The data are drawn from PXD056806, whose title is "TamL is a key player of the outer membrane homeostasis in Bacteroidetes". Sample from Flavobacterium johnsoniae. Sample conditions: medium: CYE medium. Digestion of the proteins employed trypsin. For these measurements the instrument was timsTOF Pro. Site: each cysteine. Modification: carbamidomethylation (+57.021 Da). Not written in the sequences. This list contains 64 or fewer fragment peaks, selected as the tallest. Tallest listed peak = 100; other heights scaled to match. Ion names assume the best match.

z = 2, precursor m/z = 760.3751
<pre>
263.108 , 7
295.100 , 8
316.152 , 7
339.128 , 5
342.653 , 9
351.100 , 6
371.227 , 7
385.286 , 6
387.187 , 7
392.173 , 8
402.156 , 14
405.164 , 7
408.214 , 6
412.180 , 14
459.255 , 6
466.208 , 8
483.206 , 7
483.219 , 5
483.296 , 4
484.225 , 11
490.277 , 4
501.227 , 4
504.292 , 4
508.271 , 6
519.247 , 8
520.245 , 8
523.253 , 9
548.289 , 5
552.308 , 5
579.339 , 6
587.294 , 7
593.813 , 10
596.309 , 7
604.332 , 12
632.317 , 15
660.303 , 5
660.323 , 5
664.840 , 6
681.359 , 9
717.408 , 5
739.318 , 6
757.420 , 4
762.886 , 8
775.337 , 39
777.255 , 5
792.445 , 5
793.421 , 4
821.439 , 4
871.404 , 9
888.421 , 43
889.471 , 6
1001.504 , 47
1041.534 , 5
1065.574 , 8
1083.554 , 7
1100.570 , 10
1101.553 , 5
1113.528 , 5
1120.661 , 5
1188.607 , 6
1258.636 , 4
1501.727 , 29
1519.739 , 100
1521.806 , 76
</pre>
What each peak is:
523.253: y4
660.303: y5
775.337: y6
888.421: y7
1001.504: y8
1100.570: y9
1258.636: y11
519.247: b6
632.317: b7
871.404: y7-NH3
1083.554: y9-NH3
664.840: y12-NH3++
402.156: b5-H2O
501.227: b6-H2O
604.332: a7
1519.739: precursor
371.227: internal ASVL
Proposed sequence: SSSASVLLN[Deamidated]HDFNK (confidence 0.90)
Mods: deamidation on N9
Chemical formula: C65H102N18O24
Monoisotopic mass: 1518.7314 Da
Precursor error: +2.8 ppm
Species: Flavobacterium johnsoniae
Neutral mass: 1518.736 Da